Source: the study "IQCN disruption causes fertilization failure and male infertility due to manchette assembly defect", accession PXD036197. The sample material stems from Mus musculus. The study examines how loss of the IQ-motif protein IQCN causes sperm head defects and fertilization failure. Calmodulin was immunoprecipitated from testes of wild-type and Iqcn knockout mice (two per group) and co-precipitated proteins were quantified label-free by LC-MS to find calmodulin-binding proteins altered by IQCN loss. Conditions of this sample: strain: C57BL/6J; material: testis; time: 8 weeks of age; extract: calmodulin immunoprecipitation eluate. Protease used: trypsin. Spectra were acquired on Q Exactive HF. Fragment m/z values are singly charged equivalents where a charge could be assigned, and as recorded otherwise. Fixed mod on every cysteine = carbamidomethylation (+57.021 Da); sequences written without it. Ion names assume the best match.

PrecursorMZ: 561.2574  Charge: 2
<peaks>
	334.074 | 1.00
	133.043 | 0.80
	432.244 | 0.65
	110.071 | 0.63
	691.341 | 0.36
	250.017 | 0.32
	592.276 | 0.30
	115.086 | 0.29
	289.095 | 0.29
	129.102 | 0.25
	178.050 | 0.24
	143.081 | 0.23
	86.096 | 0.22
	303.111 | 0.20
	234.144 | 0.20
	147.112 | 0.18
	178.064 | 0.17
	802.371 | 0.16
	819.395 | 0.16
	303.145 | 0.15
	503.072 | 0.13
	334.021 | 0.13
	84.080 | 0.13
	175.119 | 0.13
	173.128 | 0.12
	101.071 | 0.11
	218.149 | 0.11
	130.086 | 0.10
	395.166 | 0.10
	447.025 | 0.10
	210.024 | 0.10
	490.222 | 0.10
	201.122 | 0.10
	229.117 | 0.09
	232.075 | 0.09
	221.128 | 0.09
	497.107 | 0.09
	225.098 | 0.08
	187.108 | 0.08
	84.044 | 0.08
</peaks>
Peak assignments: 84.044 [immonium Q-NH3], 84.080 [immonium K-NH3], 101.071 [immonium Q], 115.086 [a(2)], 129.102 [y(1)-H2O], 130.086 [y(1)-NH3], 133.043 [immonium C(cam)], 143.081 [b(2)], 147.112 [y(1)], 303.111 [b(3)], 432.244 [y(4)], 490.222 [y(8)^2], 592.276 [y(5)], 691.341 [y(6)], 802.371 [y(7)-NH3], 819.395 [y(7)]
Shortlist:
1. AACQVCPSTK (prob. 99%)
Modified residues: only the fixed ones | Mass error: -0.2 ppm | Intensity explained: 46% | Bond coverage: 6 of 9 | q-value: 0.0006 | Species: Mus musculus | Observed mass: 1120.500 Da | Order not shown by the fragments: P7-T9